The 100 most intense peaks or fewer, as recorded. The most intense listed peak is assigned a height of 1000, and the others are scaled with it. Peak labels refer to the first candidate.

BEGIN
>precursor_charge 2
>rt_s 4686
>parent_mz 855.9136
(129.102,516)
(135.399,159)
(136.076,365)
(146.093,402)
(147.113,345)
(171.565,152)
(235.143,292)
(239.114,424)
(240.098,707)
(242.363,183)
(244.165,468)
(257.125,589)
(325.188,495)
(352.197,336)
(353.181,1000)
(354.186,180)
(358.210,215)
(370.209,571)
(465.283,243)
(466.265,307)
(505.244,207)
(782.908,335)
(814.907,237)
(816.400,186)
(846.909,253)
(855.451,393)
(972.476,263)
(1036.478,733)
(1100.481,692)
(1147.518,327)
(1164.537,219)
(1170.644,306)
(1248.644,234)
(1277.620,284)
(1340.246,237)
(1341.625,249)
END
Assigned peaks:
147.113	y1 +K
244.165	y2 +P
358.210	y3 +N
505.244	y4 +M[Oxidation]
1100.481	y9
1341.625	y11 +LQ
257.125	b2 +QQ
370.209	b3 +L
129.102	y1-H2O
1036.478	y9-CH4SO
1164.537	y10-CH4SO
1277.620	y11-CH4SO
239.114	b2-H2O
240.098	b2-NH3
352.197	b3-H2O
353.181	b3-NH3
465.283	b4-H2O
466.265	b4-NH3
846.909	p-H2O 2+
136.076	Imm-Y
354.186	b3-NH3 13C
Possible peptides:
  QQLLQGYDM[Oxidation]LM[Oxidation]NPK 99%
Modified residues: oxidation on M9 and oxidation on M11
Formula: C73H119N19O24S2
Calculated monoisotopic mass: 1709.8117 Da
Explained intensity: 68%
Bonds covered: 7 of 13
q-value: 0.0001
Protein's organism: Homo sapiens
Residues whose order the peaks leave open: L4-Q5, G6-L10

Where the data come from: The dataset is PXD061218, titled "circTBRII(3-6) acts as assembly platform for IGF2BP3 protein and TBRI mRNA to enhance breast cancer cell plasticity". Origin (species): Homo sapiens. Cleaved with trypsin. For these measurements the instrument was Orbitrap Exploris 480 and fragmentation was done by HCD.